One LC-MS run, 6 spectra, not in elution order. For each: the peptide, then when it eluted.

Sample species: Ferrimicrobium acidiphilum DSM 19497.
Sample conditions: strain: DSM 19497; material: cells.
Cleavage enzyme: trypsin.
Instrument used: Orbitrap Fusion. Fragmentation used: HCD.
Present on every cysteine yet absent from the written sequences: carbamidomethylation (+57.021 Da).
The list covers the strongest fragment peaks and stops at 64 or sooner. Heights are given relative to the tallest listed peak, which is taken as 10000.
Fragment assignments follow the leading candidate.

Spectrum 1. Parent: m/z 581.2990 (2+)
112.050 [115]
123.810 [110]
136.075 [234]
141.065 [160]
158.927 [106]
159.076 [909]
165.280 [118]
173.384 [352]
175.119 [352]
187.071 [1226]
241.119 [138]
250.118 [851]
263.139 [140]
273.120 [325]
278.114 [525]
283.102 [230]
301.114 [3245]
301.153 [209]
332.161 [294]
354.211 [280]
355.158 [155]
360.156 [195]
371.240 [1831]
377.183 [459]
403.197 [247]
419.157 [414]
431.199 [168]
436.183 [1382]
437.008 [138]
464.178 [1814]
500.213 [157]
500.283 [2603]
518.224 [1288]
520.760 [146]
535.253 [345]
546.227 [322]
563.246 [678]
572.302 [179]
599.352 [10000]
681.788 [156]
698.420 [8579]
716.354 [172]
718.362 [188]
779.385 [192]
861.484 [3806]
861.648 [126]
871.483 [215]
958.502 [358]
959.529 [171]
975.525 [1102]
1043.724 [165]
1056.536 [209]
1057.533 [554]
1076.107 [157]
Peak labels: 175.119 y1 +R, 371.240 y3 +PV, 500.283 y4 +E, 599.352 y5 +V, 698.420 y6 +V, 861.484 y7 +Y, 975.525 y8 +N, 187.071 b2 +N[Deamidated]A, 301.114 b3 +N, 464.178 b4 +Y, 563.246 b5 +V, 354.211 y3-NH3, 958.502 y8-NH3, 283.102 b3-H2O, 159.076 a2, 273.120 a3, 436.183 a4, 535.253 a5, 250.118 int NY-CO, 263.139 int YV, 278.114 int NY, 377.183 int NYV, 136.075 immonium Y
Peptide call: N[Deamidated]ANYVVEPVR, very high
Recorded at 27.2 min

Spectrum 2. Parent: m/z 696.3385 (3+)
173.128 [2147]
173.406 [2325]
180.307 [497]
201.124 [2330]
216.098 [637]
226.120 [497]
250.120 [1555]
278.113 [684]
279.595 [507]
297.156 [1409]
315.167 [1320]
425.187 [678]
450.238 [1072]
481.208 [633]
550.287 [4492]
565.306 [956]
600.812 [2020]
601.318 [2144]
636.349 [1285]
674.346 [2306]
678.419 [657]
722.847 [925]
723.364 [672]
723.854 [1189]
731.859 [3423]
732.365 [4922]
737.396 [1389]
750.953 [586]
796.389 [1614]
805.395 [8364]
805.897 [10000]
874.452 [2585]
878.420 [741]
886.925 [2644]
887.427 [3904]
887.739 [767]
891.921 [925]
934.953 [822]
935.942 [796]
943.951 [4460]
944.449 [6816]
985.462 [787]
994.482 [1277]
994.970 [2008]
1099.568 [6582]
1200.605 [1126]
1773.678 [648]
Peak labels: 565.306 y5, 636.349 y6 +A, 737.396 y7 +T, 874.452 y8 +H, 1099.568 y10 +PQ, 550.287 y10^2, 1200.605 y11 +T, 600.812 y11^2, 674.346 y12^2 +F, 731.859 y13^2 +D, 805.395 y14^2 +F, 886.925 y15^2 +Y, 943.951 y16^2 +N, 201.124 b2 +VT, 315.167 b3 +N, 722.847 y13-H2O^2, 796.389 y14-H2O^2, 878.420 y15-NH3^2, 985.462 y17-H2O^2, 297.156 b3-H2O, 173.128 a2, 216.098 int TN, 226.120 int PQ, 250.120 int NY-CO, 278.113 int NY, 425.187 int NYF, 601.318 y11^2 M+1, 732.365 y13^2 M+1, 805.897 y14^2 M+1, 887.427 y15^2 M+1, 944.449 y16^2 M+1
Peptide call: VTNYFDFTPQHTASFVGR, very high
Recorded at 38.8 min

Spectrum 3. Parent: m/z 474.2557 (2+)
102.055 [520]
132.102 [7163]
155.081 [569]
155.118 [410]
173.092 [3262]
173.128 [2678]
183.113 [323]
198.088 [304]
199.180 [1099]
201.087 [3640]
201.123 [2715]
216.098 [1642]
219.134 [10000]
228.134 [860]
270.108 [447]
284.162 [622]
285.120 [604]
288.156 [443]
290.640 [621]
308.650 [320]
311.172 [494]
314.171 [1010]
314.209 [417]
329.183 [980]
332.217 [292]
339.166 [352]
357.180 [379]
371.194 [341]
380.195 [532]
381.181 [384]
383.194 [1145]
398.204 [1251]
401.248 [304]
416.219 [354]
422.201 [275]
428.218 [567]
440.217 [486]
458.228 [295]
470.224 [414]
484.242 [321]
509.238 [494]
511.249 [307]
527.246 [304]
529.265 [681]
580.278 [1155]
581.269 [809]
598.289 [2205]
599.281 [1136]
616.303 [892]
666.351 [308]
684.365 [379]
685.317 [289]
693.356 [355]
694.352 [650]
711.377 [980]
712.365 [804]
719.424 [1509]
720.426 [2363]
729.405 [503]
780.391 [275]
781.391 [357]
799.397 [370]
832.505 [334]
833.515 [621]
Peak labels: 132.102 y1 +L, 219.134 y2 +S, 332.217 y3 +L, 201.087 b2 +AE, 314.171 b3 +L, 428.218 b4 +N, 529.265 b5 +T, 616.303 b6 +S, 201.123 y2-H2O, 314.209 y3-H2O, 729.405 y7-H2O, 511.249 b5-H2O, 598.289 b6-H2O, 711.377 b7-H2O, 712.365 b7-NH3, 799.397 b8-NH3, 173.092 a2, 198.088 int NT-H2O, 216.098 int NT, 228.134 int LN, 288.156 int SLS, 311.172 int LNT-H2O, 329.183 int LNT, 339.166 int ELN-H2O, 357.180 int ELN, 458.228 int ELNT, 102.055 immonium E
Peptide call: AELNTSLSL, very high
Recorded at 35.4 min

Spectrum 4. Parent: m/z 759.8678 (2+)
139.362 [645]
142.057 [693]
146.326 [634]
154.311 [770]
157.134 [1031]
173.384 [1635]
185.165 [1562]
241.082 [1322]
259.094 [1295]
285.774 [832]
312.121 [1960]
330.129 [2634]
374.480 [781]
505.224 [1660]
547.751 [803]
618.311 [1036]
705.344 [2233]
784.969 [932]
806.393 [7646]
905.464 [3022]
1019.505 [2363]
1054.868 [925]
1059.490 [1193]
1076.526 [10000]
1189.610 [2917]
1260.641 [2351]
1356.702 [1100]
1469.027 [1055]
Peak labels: 505.224 y4, 618.311 y5 +L, 705.344 y6 +S, 806.393 y7 +T, 905.464 y8 +V, 1019.505 y9 +N, 1076.526 y10 +G, 1189.610 y11 +L, 1260.641 y12 +A, 259.094 b2 +EE, 330.129 b3 +A, 1059.490 y10-NH3, 241.082 b2-H2O, 312.121 b3-H2O
Peptide call: EEALGNVTSLDQDK, very high
Recorded at 29.5 min

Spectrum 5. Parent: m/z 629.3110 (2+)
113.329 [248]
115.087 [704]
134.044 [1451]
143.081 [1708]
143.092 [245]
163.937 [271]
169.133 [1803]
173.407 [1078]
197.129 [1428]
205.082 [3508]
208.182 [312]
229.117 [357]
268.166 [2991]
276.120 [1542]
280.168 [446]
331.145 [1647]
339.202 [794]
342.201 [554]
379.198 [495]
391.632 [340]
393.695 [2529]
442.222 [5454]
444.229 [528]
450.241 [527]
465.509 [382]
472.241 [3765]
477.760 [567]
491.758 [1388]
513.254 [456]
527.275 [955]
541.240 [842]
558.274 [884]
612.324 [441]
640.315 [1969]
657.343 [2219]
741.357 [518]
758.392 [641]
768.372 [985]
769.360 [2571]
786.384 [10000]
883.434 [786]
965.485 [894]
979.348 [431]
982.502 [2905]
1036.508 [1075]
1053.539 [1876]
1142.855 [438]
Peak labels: 134.044 y1 +D, 205.082 y2 +A, 276.120 y3 +A, 472.241 y5 +PV, 331.145 b3 +CGI, 444.229 b4 +L, 558.274 b5 +N, 657.343 b6 +V, 786.384 b7 +E, 883.434 b8 +P, 982.502 b9 +V, 1053.539 b10 +A, 541.240 b5-NH3, 640.315 b6-NH3, 768.372 b7-H2O, 769.360 b7-NH3, 965.485 b9-NH3, 1036.508 b10-NH3, 758.392 a7, 115.087 int AA-CO, 143.081 int AA, 169.133 int PV-CO, 197.129 int PV, 229.117 int VE, 268.166 int PVA, 339.202 int PVAA
Peptide call: CGILNVEPVAAD, very high
Recorded at 36.5 min

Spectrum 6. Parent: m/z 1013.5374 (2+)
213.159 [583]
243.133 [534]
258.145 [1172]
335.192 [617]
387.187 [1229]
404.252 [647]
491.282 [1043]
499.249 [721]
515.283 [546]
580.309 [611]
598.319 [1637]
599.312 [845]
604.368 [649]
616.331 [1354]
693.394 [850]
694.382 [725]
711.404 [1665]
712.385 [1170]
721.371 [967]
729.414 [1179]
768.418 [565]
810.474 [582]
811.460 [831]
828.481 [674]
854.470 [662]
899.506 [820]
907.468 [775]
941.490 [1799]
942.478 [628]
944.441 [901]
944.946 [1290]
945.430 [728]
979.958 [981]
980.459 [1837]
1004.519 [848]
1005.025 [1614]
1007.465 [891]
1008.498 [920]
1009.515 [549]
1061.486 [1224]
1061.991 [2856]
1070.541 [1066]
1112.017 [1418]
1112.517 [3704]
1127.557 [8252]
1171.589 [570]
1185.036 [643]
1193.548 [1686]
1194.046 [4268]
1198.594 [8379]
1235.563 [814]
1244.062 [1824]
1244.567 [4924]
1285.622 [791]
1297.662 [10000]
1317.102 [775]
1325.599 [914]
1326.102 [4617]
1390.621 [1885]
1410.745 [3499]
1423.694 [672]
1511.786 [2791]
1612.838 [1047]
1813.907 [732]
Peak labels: 404.252 y4, 491.282 y5 +S, 604.368 y6 +L, 854.470 y8 +SY, 941.490 y9 +S, 1070.541 y10 +Q[Deamidated], 1127.557 y11 +G, 1198.594 y12 +A, 1297.662 y13 +V, 1410.745 y14 +I, 1511.786 y15 +T, 1612.838 y16 +T, 1813.907 y18 +SN, 907.468 y18^2, 213.159 b2 +IV, 515.283 b5 +SNT, 616.331 b6 +T, 729.414 b7 +I, 828.481 b8 +V, 899.506 b9 +A, 598.319 b6-H2O, 599.312 b6-NH3, 711.404 b7-H2O, 712.385 b7-NH3, 810.474 b8-H2O, 811.460 b8-NH3, 1004.519 parent-H2O^2, 1005.025 parent-NH3^2, 258.145 int SVA
Peptide call: IVSNTTIVAGQ[Deamidated]SSYLSSVAK, high
Recorded at 33.2 min